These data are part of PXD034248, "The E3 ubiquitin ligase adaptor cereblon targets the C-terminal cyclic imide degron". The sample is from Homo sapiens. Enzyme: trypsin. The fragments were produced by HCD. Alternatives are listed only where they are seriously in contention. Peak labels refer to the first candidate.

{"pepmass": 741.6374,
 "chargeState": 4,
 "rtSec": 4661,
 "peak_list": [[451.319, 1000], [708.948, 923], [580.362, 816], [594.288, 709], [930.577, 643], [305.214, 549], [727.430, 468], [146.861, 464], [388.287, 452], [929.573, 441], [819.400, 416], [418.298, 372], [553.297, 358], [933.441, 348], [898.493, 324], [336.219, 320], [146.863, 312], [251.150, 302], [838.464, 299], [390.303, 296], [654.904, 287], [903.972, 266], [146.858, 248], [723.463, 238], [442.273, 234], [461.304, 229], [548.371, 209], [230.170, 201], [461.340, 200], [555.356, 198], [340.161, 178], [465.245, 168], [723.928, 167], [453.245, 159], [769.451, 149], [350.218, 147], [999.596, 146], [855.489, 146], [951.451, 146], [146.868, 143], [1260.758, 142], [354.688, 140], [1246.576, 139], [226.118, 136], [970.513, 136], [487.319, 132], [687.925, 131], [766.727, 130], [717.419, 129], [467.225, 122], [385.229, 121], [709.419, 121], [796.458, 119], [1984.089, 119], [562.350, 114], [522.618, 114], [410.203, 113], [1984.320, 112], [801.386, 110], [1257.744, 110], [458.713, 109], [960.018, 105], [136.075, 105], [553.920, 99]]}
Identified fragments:
451.319,y(1) +K(tmtpro)
580.362,y(2) +E
727.430,y(3) +F
855.489,y(4) +Q
970.513,y(5) +D
251.150,b(2) +HL
350.218,b(3) +V
465.245,b(4) +D
594.288,b(5) +E
819.400,b(7) +PQ
410.203,b(7)++
933.441,b(8) +N
467.225,b(8)++
796.458,b(11)++ +LIK(tmtpro)
562.350,y(2)-H2O
709.419,y(3)-H2O
838.464,y(4)-NH3
801.386,b(7)-H2O
458.713,b(8)-NH3++
340.161,internal PQN
453.245,internal PQNL
305.214,cleaved tag
Top hit: HLVDEPQNLIK(tmtpro)QNC(cam)DQFEK(tmtpro)
Chance of being right: 0.90
Modifications: a TMTpro tag on K11, carbamidomethylation on C14 and a TMTpro tag on K19; Monoisotopic mass: 2962.5468 Da; Precursor mass error: -8.9 ppm; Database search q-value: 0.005; Source protein: Albumin (ALB, P02769); Protein positions: 402-420; Stretches of unproven order: H1-L2, P6-Q7, L9-K11, Q12-C14